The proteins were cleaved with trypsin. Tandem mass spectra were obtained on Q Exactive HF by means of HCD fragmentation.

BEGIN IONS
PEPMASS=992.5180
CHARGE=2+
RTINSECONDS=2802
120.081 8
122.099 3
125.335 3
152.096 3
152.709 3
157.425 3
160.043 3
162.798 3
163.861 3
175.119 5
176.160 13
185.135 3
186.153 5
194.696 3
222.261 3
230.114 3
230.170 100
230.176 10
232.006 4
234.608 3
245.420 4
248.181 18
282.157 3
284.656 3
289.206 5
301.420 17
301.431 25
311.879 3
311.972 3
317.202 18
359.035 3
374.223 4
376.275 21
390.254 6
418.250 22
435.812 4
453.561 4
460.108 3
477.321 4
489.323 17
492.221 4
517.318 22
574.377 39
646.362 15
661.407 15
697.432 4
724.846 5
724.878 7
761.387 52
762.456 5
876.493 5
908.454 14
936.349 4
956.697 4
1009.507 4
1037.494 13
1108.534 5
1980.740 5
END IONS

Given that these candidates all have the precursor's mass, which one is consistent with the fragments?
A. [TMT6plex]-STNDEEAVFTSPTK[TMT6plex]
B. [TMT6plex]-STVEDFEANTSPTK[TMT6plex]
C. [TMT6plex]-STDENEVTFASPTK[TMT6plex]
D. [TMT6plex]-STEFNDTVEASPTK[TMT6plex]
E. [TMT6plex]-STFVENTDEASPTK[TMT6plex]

[TMT6plex]-STVEDFEANTSPTK[TMT6plex] (B). The counts of b and y ions that match are 7 for A, 14 for B, 6 for C, 6 for D and 6 for E.

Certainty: 0.99
Labelled peaks: imm. F 120.081, cleaved tag 230.170, a(1) 289.206, b(1) 317.202, y(1) 376.275, a(2) 390.254, b(2) 418.250, y(2) 477.321, a(3) 489.323, b(3) 517.318, y(3) 574.377, b(4) 646.362, y(4) 661.407, b(5) 761.387, y(5) 762.456, y(6) 876.493, b(6) 908.454, a(7) 1009.507, b(7) 1037.494, b(8) 1108.534